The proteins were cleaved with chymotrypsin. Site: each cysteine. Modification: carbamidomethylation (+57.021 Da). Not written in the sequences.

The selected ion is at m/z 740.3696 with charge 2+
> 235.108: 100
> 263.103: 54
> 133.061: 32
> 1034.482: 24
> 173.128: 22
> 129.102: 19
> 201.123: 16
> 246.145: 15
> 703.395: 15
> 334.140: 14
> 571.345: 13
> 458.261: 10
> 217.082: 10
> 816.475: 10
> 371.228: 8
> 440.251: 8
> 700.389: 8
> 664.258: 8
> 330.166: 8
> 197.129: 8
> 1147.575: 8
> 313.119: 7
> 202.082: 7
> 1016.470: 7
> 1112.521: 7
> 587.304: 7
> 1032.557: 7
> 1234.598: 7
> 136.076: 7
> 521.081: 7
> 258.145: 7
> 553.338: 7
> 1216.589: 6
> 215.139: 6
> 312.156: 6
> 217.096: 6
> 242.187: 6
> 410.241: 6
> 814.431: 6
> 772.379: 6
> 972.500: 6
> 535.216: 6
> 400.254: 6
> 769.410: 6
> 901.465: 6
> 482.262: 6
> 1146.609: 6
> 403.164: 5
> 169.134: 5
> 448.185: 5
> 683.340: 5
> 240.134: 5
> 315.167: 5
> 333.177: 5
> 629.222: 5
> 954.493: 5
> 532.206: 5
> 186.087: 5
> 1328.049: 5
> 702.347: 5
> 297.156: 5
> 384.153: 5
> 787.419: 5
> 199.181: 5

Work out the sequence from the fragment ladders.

The neutral mass calculated from the precursor m/z 740.3696 and charge 2+ is 1478.725 Da.

y ladder, starting at 19.018 for water plus a proton, read from the C-terminus:
y1 133.061: +114.043 = N
y2 246.145: +113.084 = L/I
y3 333.177: +87.032 = S
y ion 703.395: +370.218 = a stretch of undetermined residues
y ion 816.475: +113.080 = L/I
y ion 1032.557: +216.082 = a gap that fits D + T, or E + S (order open)
y ion 1146.609: +114.052 = N
Between the last y ion and the whole peptide (MH+): 333.12 = a gap that fits M(+15.99) + W (order open)

b series read N-terminus first; origin at a proton (1.007):
b2 263.103: +262.096 = a gap that fits D + F, or M + M (order open)
b3 334.140: +71.037 = A
b4 448.185: +114.045 = N
b5 535.216: +87.031 = S
b6 664.258: +129.042 = E
b ion 1034.482: +370.224 = a stretch of undetermined residues
b ion 1147.575: +113.093 = L/I
b ion 1234.598: +87.023 = S
Taking water and the last b ion from MH+ leaves 227.12 = a gap that fits A + R, or L/I + N, or Q + V (order open)

From b 1034.482, y 703.395 and the neutral mass: 257.14 = a gap that fits E + K, or R + T (order open)

These steps get as far as <262.096>ANSEL<257.14>LSLN, leaving the gaps open. Leu and Ile weigh the same, so both are written L.

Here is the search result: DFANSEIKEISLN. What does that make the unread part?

262.096: DF, 262.095 by calculation
257.14: KE, 257.138 by calculation
Peptide mass: 1478.725 Da (calculated).

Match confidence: 99%
What each peak is: 133.06 -> y(1) | 173.13 -> int. IS-28 | 186.09 -> int. AN | 201.12 -> int. IS | 202.08 -> int. NS | 217.08 -> int. SE | 235.11 -> a(2) | 240.13 -> int. KE-18 | 242.19 -> int. IK | 246.15 -> y(2) | 258.15 -> int. KE | 263.10 -> b(2) | 312.16 -> int. SEI-18 | 315.17 -> y(3)-18 | 330.17 -> int. SEI | 333.18 -> y(3) | 334.14 -> b(3) | 371.23 -> int. EIK | 448.19 -> b(4) | 458.26 -> int. SEIK | 535.22 -> b(5) | 664.26 -> b(6) | 703.40 -> y(6) | 816.48 -> y(7) | 1016.47 -> b(9)-18 | 1032.56 -> y(9) | 1034.48 -> b(9) | 1146.61 -> y(10) | 1147.58 -> b(10) | 1216.59 -> b(11)-18 | 1234.60 -> b(11)